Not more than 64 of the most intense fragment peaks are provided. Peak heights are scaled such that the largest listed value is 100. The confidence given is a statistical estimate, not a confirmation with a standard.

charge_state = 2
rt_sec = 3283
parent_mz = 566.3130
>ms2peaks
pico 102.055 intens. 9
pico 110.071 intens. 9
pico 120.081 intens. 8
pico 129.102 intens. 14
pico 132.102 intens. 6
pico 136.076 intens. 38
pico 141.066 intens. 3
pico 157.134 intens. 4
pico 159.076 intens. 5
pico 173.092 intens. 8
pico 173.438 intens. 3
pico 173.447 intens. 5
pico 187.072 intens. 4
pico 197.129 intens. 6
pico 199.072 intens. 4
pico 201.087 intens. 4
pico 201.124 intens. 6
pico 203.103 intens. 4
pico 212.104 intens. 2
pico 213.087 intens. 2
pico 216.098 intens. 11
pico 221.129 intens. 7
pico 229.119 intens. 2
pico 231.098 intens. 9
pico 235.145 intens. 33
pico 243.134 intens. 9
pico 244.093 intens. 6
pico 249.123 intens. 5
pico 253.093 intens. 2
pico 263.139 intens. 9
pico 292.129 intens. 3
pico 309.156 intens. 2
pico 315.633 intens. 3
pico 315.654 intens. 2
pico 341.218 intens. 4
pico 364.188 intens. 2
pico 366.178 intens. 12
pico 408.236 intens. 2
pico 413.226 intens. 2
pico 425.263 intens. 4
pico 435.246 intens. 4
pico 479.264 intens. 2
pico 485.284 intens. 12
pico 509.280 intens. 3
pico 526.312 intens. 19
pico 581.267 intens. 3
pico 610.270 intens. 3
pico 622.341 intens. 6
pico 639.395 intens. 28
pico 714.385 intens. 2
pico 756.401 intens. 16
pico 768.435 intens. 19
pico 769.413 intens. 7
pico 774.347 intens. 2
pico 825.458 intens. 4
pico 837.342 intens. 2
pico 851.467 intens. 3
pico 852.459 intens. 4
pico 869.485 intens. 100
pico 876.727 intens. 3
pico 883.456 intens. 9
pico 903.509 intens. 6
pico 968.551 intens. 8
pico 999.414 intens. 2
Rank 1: YVTELTHRI 99%
Molecular formula: C51H82N14O15 | Calculated monoisotopic mass: 1130.6084 Da | Precursor error: +2.7 ppm | Matched intensity: 61% | Measured neutral mass: 1130.611 Da | Order taken from the database: H7-R8
Fragment ions:
  102.055 immonium E
  110.071 immonium H
  132.102 y_1
  136.076 immonium Y
  201.124 VT internal
  203.103 TE-28 internal
  213.087 TE-18 internal
  231.098 TE internal
  235.145 a_2
  243.134 EL internal
  263.139 b_2
  364.188 b_3
  408.236 y_3-17
  425.263 y_3
  435.246 y_7^2+
  509.280 y_4-17
  526.312 y_4
  639.395 y_5
  768.435 y_6
  851.467 y_7-18
  852.459 y_7-17
  869.485 y_7
  968.551 y_8

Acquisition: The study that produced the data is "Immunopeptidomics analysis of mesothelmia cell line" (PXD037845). In terms of species, the sample is from Homo sapiens. Digestion enzyme: none used. The instrument used was Orbitrap Fusion.